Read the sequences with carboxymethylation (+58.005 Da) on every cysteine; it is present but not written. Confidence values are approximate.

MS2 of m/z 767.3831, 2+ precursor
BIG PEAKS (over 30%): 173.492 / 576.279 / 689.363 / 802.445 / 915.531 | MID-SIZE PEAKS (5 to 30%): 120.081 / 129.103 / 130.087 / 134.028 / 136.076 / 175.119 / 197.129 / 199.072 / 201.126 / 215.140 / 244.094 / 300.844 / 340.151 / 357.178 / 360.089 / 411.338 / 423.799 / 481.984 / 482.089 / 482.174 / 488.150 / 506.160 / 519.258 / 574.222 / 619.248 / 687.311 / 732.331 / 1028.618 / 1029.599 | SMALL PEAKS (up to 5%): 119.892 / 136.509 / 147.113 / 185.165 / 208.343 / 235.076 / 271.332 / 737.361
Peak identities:
* 175.119 = y_1
* 519.258 = y_4
* 576.279 = y_5
* 689.363 = y_6
* 802.445 = y_7
* 915.531 = y_8
* 1028.618 = y_9
* 506.160 = b_4
* 619.248 = b_5
* 732.331 = b_6
* 360.089 = b_3-H2O
* 488.150 = b_4-H2O
* 134.028 = a_1
* 235.076 = a_2
* 244.094 = DQ internal
* 357.178 = DQL internal
Candidates, best first:
#1 CTDQLLLLGQTDR [99%]
Theoretical neutral mass: 1532.7505 Da | Mass error: +0.8 ppm | Explained intensity: 55% | Backbone bonds with an ion: 7 of 12 | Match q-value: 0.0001 | From protein: WD repeat-containing protein 11 (WDR11, Q9BZH6) | Position in protein: 1000-1012 | Species: Homo sapiens | Precursor neutral mass: 1532.752 Da | Order not shown by the fragments: C1-Q4, Q10-D12

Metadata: Taxonomy: Homo sapiens. Experimental condition: material: immortalized podocytes, streptavidin pulldown; treatment: BioID bait Cdc42; genotype: wild type. Digestion of the proteins employed trypsin. The instrument used was Orbitrap Fusion.